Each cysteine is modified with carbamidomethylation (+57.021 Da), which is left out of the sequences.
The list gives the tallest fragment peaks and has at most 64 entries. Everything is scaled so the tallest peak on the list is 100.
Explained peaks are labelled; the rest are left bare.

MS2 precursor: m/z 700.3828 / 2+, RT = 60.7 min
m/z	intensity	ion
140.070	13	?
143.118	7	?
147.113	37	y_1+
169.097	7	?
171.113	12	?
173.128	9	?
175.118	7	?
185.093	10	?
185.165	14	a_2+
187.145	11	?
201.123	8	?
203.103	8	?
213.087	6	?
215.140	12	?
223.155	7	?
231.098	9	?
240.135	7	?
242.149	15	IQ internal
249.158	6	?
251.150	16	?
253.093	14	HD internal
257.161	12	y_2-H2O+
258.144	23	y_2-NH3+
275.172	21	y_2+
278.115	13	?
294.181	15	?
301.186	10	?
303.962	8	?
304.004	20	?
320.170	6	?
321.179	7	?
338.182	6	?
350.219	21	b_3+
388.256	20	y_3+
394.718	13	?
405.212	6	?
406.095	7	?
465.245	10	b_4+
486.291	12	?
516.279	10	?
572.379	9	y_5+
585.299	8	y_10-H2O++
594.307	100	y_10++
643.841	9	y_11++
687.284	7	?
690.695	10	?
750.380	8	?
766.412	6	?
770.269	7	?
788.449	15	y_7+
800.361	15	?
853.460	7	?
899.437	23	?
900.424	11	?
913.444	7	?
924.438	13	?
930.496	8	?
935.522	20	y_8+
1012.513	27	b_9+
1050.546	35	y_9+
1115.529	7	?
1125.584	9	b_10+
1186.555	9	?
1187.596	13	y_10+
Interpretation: LVHDFTDAIIQK 99%
Precursor error: +0.2 ppm

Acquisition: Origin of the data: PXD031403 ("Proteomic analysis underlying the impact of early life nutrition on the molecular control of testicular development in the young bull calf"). Taxon: Bos taurus. Conditions of this sample: material: testes parenchyma. The proteins were cleaved with trypsin. Mass spectrometer: Q Exactive. Fragmentation method: HCD.